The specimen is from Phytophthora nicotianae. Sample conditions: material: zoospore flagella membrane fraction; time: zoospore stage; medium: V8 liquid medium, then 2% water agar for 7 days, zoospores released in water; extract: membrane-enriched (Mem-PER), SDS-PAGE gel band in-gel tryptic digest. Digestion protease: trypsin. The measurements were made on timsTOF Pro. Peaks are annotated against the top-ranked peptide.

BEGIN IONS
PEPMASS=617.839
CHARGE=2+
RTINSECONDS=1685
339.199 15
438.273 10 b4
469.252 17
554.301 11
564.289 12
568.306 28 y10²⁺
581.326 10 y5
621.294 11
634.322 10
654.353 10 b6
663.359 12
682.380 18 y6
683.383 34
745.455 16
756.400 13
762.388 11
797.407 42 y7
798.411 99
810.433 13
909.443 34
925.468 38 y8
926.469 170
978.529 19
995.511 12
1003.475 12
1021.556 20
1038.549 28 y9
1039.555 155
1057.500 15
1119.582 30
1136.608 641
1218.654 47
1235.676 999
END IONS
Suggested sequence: VPLQDTISSFK 90%
Mods: none
Chemical formula: C56H91N13O18
Backbone bonds with an ion: 6 of 10
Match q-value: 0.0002
Precursor neutral mass: 1233.663 Da